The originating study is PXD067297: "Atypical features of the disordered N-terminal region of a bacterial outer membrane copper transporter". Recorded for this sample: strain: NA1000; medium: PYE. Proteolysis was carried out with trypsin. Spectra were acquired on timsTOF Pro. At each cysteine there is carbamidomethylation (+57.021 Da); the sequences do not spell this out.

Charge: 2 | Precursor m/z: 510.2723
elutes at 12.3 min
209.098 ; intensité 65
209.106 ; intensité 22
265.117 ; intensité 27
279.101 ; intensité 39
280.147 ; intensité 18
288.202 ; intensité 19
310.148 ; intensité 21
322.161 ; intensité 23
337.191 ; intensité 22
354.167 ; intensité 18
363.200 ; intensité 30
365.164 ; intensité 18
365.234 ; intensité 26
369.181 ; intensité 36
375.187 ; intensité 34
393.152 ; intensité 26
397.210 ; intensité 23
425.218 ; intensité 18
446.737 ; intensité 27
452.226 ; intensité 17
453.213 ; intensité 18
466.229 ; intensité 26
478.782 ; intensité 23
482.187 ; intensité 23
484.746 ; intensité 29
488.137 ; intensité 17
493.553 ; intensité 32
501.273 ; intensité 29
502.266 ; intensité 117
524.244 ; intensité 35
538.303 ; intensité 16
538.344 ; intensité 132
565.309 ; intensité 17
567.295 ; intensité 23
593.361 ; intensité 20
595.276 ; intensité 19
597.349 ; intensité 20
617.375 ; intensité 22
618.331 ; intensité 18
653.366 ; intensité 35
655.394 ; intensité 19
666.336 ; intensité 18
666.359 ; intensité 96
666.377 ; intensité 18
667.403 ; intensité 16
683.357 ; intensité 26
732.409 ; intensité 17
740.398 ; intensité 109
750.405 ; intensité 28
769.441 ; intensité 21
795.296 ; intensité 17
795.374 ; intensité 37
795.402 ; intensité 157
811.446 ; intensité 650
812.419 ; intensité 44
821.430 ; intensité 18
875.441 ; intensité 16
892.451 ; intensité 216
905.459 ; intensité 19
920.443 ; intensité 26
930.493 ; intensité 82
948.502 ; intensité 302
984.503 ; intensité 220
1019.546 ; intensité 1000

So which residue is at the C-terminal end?
Residue: arginine (R).

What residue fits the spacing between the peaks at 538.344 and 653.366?
The observed gap, 115.022, agrees with the residue mass of aspartate (D), 115.027.

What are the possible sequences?
1. AHASDLHLR | 0.99

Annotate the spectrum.
y2 (288.20) | y4 (538.34) | y5 (653.37) | y6 (740.40) | y7 (811.45) | y8 (948.50) | b2 (209.11) | b6 (595.28) | y8-H2O (930.49) | precursor-H2O++ (501.27)
Further peaks fit a co-eluting peptide: KPETINYR (2+), giving y3 (452.23) | y4 (565.31) | y5 (666.36) | y6 (795.40) | y7 (892.45)